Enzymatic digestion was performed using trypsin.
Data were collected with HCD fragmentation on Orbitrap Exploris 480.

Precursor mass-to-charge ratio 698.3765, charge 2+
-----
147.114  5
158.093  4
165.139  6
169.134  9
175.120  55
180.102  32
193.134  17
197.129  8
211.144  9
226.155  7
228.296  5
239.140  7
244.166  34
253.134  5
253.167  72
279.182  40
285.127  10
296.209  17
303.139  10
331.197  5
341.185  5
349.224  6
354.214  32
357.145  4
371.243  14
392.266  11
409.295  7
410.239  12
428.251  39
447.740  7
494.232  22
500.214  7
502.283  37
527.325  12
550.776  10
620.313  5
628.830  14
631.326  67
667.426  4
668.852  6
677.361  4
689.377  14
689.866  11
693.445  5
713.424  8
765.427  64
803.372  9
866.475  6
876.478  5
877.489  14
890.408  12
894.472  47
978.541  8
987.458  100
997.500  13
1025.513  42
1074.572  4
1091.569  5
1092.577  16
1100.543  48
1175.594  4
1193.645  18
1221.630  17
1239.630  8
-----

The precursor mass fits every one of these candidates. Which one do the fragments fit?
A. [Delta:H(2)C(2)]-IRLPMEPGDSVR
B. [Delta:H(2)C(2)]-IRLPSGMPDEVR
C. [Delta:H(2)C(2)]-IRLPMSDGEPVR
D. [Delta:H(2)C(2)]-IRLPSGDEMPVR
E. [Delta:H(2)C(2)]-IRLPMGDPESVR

Which one? D, [Delta:H(2)C(2)]-IRLPSGDEMPVR. Matched b and y fragment ions: 10 for A, 11 for B, 12 for C, 18 for D and 10 for E.

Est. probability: 0.85
Annotated peaks: y1-17 at 158.093, internal-PV-28 at 169.134, y1 at 175.120, internal-PV at 197.129, internal-LP at 211.144, b2-17 at 279.182, b2 at 296.209, y3-17 at 354.214, internal-PSGD at 357.145, y3 at 371.243, b3-17 at 392.266, b3 at 409.295, b8^2+ at 447.740, y9^2+ at 494.232, y4 at 502.283, y10^2+ at 550.776, y11-17^2+ at 620.313, y11^2+ at 628.830, y5 at 631.326, precursor-18^2+ at 689.377, precursor-17^2+ at 689.866, b7 at 765.427, y7 at 803.372, a8 at 866.475, y8 at 890.408, b8 at 894.472, y9 at 987.458, b9 at 1025.513, y10 at 1100.543, a11 at 1193.645, b11 at 1221.630, y11-17 at 1239.630